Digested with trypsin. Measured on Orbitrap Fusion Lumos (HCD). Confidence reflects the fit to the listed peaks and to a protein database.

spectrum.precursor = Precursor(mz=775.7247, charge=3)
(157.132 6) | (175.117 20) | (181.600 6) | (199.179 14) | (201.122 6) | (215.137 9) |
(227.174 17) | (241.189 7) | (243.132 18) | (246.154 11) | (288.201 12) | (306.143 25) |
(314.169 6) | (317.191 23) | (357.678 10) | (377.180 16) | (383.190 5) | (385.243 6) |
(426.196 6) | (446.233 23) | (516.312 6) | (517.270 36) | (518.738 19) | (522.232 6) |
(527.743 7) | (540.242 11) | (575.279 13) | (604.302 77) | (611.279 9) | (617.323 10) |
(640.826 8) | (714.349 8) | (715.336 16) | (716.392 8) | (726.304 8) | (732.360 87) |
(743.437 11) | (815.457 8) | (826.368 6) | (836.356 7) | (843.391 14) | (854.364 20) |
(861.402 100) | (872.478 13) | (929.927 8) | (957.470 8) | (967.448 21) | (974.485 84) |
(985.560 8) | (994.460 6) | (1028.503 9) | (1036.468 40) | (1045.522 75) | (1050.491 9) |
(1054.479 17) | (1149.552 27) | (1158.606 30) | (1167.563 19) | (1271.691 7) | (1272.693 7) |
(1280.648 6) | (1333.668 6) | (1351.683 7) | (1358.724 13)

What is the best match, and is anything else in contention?
TGFAYADQISLLALEQSAQ(deam)AAR
Confidence: confident

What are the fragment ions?
175.117 → y1
246.154 → y2
317.191 → y3
446.233 → y4
517.270 → y5
604.302 → y6
732.360 → y7
861.402 → y8
974.485 → y9
1045.522 → y10
1158.606 → y11
1271.691 → y12
1358.724 → y13
306.143 → b3
377.180 → b4
540.242 → b5
611.279 → b6
726.304 → b7
854.364 → b8
967.448 → b9
1054.479 → b10
1167.563 → b11
1280.648 → b12
1351.683 → b13
714.349 → y7-H2O
715.336 → y7-NH3
357.678 → y7-H2O²⁺
843.391 → y8-H2O
1028.503 → y10-NH3
522.232 → b5-H2O
836.356 → b8-H2O
1036.468 → b10-H2O
1149.552 → b11-H2O
1333.668 → b13-H2O
826.368 → a8
199.179 → int(LL-CO)
201.122 → int(IS)
215.137 → int(LE-CO)
227.174 → int(LL)
243.132 → int(LE)
314.169 → int(ALE)
385.243 → int(SLLA)
1272.693 → y12 13C